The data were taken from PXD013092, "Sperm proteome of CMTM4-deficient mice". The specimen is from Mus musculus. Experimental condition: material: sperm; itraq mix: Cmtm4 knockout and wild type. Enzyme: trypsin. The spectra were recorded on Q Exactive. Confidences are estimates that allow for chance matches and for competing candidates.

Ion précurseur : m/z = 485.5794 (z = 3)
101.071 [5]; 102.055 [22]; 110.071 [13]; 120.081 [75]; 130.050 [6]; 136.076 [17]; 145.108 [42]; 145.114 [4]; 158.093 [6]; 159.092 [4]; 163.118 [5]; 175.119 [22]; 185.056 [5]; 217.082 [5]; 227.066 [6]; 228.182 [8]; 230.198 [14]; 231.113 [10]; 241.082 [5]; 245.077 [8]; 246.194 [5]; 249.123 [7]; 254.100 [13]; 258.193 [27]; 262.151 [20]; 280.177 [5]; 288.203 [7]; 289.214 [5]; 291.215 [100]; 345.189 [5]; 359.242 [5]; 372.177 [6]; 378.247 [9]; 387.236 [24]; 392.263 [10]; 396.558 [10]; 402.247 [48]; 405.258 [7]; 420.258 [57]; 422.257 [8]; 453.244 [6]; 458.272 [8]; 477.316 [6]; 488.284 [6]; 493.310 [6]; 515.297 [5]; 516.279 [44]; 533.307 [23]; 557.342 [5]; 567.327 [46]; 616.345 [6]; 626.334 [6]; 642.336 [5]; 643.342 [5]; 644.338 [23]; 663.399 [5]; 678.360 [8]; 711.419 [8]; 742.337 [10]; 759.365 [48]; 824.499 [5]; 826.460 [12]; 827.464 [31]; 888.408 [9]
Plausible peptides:
* (itraq4)-LEEQDEFEK(itraq4) (confidence 99%)
Elemental formula: C58[13C]6H99N13[15N]2O23
Calculated monoisotopic mass: 1453.7180 Da
Error: -1.1 ppm
Backbone bonds with an ion: 8 of 8
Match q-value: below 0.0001
Ions assigned: 291.215 y1, 120.081 immonium F, 420.258 y2, 759.365 b5, 402.247 y2-H2O, 567.327 y3, 516.279 b3, 145.108 tag ion, 258.193 b1, 387.236 b2, 644.338 b4, 102.055 immonium E, 230.198 a1, 742.337 b5-NH3, 888.408 b6, 678.360 y4-H2O, 245.077 internal DE, 488.284 a3, 227.066 internal DE-H2O, 616.345 a4, 359.242 a2, 217.082 internal DE-CO, 101.071 immonium Q